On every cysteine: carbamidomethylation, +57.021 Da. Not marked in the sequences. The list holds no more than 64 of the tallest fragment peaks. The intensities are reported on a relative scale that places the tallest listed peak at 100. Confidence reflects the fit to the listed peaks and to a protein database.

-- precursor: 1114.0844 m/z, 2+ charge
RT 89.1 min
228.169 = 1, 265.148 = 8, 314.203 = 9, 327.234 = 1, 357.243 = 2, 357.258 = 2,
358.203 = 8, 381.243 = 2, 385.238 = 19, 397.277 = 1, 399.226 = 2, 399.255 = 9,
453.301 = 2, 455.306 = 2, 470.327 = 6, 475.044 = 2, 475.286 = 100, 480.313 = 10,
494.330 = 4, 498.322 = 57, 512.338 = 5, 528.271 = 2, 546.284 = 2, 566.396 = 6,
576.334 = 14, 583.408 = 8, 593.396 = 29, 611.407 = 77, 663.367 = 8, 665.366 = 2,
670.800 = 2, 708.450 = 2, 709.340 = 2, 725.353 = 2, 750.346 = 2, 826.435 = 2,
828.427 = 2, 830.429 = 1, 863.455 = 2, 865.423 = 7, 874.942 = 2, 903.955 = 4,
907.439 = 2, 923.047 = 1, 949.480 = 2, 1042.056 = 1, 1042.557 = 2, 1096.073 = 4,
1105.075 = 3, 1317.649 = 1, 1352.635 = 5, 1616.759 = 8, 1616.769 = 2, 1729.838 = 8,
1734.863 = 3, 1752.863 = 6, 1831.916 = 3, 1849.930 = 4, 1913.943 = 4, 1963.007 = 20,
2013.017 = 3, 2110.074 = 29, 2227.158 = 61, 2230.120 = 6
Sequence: TIVALLPDSGDRYYSTPLFV
Confidence in the match: 99%
PTMs: none | Calculated monoisotopic mass: 2226.1572 Da | Precursor error: -1.3 ppm | Matched intensity: 82% | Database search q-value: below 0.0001 | Measured neutral mass: 2226.154 Da
Annotated peaks: 265.148 (y2), 314.203 (b3), 385.238 (b4), 397.277 (int(IVAL)), 470.327 (a5), 475.286 (y4), 480.313 (b5-H2O), 498.322 (b5), 576.334 (y5), 593.396 (b6-H2O), 611.407 (b6), 663.367 (y6), 708.450 (b7), 826.435 (y7), 865.423 (y15++), 1105.075 (prec-H2O++), 1317.649 (y11), 1616.759 (y14), 1729.838 (y15), 1734.863 (b16-H2O), 1752.863 (b16), 1831.916 (b17-H2O), 1849.930 (b17), 1913.943 (y17), 1963.007 (b18), 2013.017 (y18), 2110.074 (b19), 2227.158 (prec)

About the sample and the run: Protease used: trypsin.